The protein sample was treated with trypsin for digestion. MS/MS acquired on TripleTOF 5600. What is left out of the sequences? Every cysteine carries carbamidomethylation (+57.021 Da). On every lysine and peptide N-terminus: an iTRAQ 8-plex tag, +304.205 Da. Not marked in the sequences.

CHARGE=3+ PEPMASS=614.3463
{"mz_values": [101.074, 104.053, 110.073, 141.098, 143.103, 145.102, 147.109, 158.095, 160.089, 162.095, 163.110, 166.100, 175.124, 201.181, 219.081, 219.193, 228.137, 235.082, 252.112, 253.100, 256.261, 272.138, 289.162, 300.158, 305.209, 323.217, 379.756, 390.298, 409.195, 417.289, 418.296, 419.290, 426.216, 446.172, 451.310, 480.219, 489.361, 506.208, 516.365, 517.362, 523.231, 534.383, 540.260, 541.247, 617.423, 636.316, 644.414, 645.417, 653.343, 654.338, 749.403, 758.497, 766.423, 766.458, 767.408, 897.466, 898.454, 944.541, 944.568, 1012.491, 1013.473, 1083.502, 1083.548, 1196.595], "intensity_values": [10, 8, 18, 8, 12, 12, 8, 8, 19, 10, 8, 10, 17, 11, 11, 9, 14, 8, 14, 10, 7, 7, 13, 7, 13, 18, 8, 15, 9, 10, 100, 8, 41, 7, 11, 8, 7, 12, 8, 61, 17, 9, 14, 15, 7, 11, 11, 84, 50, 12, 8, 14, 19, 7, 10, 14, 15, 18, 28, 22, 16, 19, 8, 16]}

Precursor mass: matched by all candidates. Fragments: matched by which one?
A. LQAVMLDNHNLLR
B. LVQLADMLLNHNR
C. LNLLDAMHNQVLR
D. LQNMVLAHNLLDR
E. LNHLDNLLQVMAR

LVQLADMLLNHNR, listed as B. The b and y ion matches total 2 for A, 13 for B, 7 for C, 2 for D and 2 for E.

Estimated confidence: almost certain, 99%
Peak annotations: b1 at 418.296; b3 at 645.417; b2 at 517.362; y5 at 653.343; y3 at 426.216; b6 at 944.568; y8 at 1012.491; y6 at 766.423; H immonium at 110.073; y4-NH3 at 523.231; y10 at 1196.595; a1 at 390.298; y4 at 540.260; b4 at 758.497; y7 at 897.466; intact tag at 305.209; y2 at 289.162; y11-NH3^2 at 654.338; y5-NH3 at 636.316; y3-NH3 at 409.195; y1-NH3 at 158.095; M immonium at 104.053; y6-NH3 at 749.403; y9 at 1083.548; a2 at 489.361; y2-NH3 at 272.138; a3 at 617.423